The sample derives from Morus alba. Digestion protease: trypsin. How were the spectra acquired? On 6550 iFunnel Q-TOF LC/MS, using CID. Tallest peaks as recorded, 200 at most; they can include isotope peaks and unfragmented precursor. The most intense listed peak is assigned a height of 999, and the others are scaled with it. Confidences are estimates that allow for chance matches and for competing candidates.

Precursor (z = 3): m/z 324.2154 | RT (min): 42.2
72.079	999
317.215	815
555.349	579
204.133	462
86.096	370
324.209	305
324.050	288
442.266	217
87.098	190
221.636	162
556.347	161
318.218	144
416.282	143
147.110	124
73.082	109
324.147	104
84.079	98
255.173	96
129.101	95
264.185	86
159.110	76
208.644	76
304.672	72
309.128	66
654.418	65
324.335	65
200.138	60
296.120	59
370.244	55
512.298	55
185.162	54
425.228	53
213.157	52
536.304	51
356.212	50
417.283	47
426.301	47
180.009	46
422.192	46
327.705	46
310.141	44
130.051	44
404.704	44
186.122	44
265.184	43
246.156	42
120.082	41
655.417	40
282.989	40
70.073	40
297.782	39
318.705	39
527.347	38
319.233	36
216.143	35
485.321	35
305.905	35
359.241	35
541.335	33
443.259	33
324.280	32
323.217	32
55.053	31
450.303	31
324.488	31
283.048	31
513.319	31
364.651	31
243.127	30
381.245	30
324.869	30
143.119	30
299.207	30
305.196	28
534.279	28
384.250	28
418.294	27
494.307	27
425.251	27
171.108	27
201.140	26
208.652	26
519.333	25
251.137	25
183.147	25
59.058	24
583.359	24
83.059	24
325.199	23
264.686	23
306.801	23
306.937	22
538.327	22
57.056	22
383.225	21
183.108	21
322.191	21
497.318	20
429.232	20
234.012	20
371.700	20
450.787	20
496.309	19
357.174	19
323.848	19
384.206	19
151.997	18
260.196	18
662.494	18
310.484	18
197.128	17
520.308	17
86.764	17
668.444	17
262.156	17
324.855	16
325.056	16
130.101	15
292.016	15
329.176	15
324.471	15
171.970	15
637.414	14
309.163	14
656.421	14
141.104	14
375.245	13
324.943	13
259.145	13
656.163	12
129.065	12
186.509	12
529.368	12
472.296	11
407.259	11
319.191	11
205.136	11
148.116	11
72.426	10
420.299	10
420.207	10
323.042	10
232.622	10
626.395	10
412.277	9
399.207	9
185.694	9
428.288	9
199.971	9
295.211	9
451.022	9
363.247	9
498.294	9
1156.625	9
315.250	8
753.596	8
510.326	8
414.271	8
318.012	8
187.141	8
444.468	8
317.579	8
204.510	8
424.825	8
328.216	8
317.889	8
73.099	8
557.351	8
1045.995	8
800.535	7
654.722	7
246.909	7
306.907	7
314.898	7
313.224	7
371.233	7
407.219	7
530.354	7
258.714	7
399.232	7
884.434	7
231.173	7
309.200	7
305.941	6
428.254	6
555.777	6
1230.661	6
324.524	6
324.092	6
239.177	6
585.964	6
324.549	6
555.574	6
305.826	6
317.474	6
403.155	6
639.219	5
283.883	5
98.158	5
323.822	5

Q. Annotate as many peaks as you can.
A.
y1 +K	147.110
y2 +G	204.133
y3 +L	317.215
y3^2	159.110
y4 +V	416.282
y4^2	208.644
y5 +I	529.368
y5^2	265.184
y8^2 +KIE	450.303
b2 +AK	200.138
b3 +I	313.224
b4 +E	442.266
b4^2	221.636
b5 +I	555.349
b6 +V	654.418
b6^2	327.705
b7^2 +L	384.250
y1-18	129.101
y2-18	186.122
y3-18	299.207
b2-17	183.108
b3-18	295.211
b4-17	425.228
b5-17	538.327
b6-18^2	318.705
b6-17^2	319.191
b7-18^2	375.245
a5	527.347
precursor^3	324.209
int(IV-28)	185.162
int(IV)	213.157
int(IEI)	356.212
Imm-V	72.079
Imm-K-17	84.079
Imm-L/I	86.096
Imm-V+i	73.082
y2+i	205.136
y4+i	417.283
b5+i	556.347
b5+2i	557.351
b6+i	655.417
b6+2i	656.421

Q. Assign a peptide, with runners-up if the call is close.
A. AKIEIVLGK
Assignment confidence: firm, 99%

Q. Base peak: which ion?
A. Identity of m/z 72.079: Imm-V - the immonium ion of valine.

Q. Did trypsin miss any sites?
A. The missed-cleavage count is 1, with no cut after K2.